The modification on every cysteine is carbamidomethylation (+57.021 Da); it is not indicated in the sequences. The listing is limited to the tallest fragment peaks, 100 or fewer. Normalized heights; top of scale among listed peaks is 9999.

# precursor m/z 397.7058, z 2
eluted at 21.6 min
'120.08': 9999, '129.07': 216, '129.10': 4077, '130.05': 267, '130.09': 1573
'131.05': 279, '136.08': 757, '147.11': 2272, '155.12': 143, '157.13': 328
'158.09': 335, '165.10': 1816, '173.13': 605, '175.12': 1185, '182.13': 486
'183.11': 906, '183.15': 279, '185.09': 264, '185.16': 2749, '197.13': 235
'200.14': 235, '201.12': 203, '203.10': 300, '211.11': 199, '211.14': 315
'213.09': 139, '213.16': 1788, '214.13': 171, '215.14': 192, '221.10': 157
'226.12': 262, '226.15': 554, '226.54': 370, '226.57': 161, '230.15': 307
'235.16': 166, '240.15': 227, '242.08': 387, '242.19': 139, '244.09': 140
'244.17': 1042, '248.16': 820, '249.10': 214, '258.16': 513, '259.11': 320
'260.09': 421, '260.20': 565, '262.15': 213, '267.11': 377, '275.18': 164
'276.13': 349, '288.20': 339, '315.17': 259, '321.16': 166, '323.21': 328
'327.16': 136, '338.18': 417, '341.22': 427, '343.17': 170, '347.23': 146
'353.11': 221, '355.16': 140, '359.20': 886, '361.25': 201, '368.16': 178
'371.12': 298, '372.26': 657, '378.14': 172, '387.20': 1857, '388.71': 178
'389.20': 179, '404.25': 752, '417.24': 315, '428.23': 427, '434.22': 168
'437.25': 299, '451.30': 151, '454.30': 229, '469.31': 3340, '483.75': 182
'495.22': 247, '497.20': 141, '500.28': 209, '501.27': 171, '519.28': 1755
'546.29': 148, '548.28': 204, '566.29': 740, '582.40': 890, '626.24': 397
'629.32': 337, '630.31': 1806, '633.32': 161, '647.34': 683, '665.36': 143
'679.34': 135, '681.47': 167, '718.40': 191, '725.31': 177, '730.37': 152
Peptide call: FQDGSLK [low]; FQDGSIK [low]
Peak identities, taking the likeliest candidate:
120.08 imm. F
129.10 y1-18
130.09 y1-17
147.11 y1
242.19 y2-18
259.11 b2-17
260.09 int. DGS
260.20 y2
276.13 b2
315.17 y6-18^2+
347.23 y3
404.25 y4
501.27 y5-18
519.28 y5
629.32 y6-18
630.31 y6-17
647.34 y6

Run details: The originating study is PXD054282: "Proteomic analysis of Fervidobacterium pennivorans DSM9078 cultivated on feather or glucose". Material from Fervidobacterium pennivorans DSM 9078 was analysed. Proteins were extracted by bead-beating, briefly run into SDS-PAGE as a single band, alkylated and digested with trypsin. Peptides were analysed on an Orbitrap Exploris 480 in data-dependent mode and quantified by spectral counting. Digestion enzyme: trypsin. The data come from Orbitrap Exploris 480.